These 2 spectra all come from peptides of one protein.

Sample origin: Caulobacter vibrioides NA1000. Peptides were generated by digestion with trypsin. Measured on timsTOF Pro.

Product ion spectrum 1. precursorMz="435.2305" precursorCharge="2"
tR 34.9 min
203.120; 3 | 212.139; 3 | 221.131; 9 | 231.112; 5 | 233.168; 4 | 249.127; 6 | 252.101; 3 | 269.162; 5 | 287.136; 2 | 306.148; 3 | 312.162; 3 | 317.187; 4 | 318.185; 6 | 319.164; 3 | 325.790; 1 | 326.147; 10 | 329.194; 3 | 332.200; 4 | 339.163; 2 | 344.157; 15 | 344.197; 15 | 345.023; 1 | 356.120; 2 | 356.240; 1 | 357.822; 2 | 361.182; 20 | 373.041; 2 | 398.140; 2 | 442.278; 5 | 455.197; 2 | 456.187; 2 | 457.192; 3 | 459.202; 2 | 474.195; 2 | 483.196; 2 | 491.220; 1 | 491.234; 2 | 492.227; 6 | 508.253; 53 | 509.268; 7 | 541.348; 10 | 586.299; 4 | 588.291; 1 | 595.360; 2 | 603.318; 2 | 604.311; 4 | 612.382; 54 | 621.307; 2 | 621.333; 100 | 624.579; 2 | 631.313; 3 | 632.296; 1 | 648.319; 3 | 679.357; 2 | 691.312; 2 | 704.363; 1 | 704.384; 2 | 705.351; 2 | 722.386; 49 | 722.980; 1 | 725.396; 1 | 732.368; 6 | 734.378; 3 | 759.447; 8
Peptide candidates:
1. FTLFGER [near certain]
Labelled peaks:
* 621.333 = y5
* 508.253 = y4
* 722.386 = y6
* 361.182 = y3
* 344.157 = y3-NH3
* 344.197 = b3-H2O
* 221.131 = a2
* 509.268 = b4
* 249.127 = b2
* 231.112 = b2-H2O
* 604.311 = y5-NH3
* 603.318 = y5-H2O
* 705.351 = y6-NH3
* 287.136 = y2-NH3
* 704.363 = y6-H2O
* 491.220 = y4-NH3

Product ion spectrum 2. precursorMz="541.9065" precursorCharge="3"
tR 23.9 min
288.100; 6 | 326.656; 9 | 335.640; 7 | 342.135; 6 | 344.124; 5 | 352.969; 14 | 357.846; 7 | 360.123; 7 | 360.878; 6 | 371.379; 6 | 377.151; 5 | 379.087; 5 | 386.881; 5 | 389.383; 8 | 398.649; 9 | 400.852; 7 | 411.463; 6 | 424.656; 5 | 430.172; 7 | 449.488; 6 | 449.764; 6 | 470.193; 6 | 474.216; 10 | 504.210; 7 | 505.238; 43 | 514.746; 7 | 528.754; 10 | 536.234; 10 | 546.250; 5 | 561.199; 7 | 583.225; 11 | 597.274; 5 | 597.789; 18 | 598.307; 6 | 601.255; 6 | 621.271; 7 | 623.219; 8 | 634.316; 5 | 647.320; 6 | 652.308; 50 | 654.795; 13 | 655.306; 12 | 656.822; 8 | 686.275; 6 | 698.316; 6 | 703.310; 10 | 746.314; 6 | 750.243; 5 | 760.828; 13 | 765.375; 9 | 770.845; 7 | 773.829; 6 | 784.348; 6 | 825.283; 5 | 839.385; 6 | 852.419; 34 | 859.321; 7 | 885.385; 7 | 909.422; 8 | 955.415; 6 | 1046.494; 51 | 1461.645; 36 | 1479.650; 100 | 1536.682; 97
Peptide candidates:
1. SGGNDFHGSLFSNER [near certain]
Labelled peaks:
* 1479.650 = y13
* 1536.682 = y14
* 1046.494 = y9
* 652.308 = y5
* 505.238 = y4
* 1461.645 = y13-H2O
* 852.419 = y7
* 654.795 = y11^2+
* 703.310 = y12-NH3^2+
* 536.234 = p-NH3^3+
* 765.375 = y6
* 326.656 = y5^2+
* 514.746 = y9-H2O^2+
* 859.321 = b9
* 561.199 = b6-NH3
* 430.172 = b9^2+

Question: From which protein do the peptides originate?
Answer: OAR protein (CCNA_00776, A0A0H3C5J4).

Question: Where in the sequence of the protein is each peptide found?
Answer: SGGNDFHGSLFSNER (255-269), FTLFGER (982-988).

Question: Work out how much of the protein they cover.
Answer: They cover 2% of the protein, 22 of its 1187 residues.